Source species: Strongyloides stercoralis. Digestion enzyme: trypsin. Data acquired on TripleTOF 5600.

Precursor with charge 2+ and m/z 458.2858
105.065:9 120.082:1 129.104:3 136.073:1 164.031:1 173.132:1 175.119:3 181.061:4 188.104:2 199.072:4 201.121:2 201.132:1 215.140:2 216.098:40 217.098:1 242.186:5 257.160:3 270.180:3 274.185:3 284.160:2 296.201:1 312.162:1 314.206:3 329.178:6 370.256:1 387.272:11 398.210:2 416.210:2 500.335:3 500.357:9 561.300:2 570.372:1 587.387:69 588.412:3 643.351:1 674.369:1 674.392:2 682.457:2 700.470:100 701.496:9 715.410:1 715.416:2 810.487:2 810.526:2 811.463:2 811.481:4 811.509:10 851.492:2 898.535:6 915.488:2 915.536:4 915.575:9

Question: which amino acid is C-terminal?
Arginine (R)

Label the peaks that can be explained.
175.119 is y1, 274.185 is y2, 387.272 is y3, 500.357 is y4, 587.387 is y5, 700.470 is y6, 216.098 is b2, 329.178 is b3, 416.210 is b4, 257.160 is y2-NH3, 570.372 is y5-NH3, 682.457 is y6-H2O, 810.526 is y7-H2O, 811.509 is y7-NH3, 199.072 is b2-NH3, 398.210 is b4-H2O, 188.104 is a2, 201.121 is int IS, 314.206 is int ISL

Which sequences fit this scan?
* SQISLIVR (0.99)